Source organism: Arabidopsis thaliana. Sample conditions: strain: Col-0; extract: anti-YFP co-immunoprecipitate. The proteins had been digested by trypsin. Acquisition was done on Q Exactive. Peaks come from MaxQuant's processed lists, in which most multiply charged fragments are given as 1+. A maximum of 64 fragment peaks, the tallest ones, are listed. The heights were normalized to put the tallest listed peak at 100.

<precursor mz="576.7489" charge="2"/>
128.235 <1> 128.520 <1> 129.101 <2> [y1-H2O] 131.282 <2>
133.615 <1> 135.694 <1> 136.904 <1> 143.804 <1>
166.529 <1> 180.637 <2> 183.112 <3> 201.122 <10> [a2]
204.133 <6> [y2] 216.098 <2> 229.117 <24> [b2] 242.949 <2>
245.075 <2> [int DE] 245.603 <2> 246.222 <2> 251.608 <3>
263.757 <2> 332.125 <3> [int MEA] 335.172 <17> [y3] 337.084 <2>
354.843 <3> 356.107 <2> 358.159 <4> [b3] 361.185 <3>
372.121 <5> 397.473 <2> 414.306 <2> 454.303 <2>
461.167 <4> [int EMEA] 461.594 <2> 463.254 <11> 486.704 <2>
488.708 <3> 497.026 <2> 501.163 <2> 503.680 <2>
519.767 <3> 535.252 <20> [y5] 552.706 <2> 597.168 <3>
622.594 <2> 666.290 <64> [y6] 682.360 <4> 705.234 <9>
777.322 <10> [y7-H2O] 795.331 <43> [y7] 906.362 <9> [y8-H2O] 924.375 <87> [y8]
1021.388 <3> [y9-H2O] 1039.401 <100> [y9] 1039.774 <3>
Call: LDEEMEAMGK (0.99)
Modifications: none
Formula: C46H77N11O19S2
Calculated monoisotopic mass: 1151.4839 Da
Matched intensity: 80%
Bond coverage: 7 of 9
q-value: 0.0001
Neutral mass: 1151.483 Da